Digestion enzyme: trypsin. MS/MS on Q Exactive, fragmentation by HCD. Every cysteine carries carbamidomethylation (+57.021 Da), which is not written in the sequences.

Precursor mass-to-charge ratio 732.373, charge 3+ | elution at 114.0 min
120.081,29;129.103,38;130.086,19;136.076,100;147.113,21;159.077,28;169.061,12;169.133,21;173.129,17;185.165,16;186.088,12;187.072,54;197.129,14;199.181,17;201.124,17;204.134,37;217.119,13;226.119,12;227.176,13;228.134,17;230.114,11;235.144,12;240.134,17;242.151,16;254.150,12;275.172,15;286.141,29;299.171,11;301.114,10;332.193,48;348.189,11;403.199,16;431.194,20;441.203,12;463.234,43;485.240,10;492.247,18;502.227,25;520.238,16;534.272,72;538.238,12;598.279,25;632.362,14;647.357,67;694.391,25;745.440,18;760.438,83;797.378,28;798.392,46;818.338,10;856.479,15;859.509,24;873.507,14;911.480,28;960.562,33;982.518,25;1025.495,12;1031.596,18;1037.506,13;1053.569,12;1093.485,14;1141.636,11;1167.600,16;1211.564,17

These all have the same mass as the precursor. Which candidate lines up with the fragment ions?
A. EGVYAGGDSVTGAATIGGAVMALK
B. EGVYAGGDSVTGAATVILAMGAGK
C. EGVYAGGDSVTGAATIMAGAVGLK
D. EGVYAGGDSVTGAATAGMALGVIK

Choice B, EGVYAGGDSVTGAATVILAMGAGK. For the b and y ions, the match counts are 8 for A, 15 for B, 8 for C and 8 for D.

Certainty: 0.99
Identified fragments: 136.076 -> Imm-Y, 760.438 -> y8, 534.272 -> y6, 647.357 -> y7, 187.072 -> b2, 332.193 -> y4, 463.234 -> y5, 129.103 -> y1-H2O, 204.134 -> y2, 960.562 -> y10, 286.141 -> b3, 159.077 -> a2, 502.227 -> b5-H2O, 859.509 -> y9, 147.113 -> y1, 431.194 -> b4-H2O, 130.086 -> y1-NH3, 492.247 -> a5, 1031.596 -> y11, 173.129 -> int. VT-CO, 201.124 -> int. VT, 199.181 -> int. IL-CO, 520.238 -> b5, 275.172 -> y3, 1093.485 -> b12, 227.176 -> int. IL, 169.061 -> b2-H2O, 186.088 -> int. AGG, 1141.636 -> y13-H2O, 230.114 -> int. TGA, 301.114 -> int. AGGD, 818.338 -> b9-H2O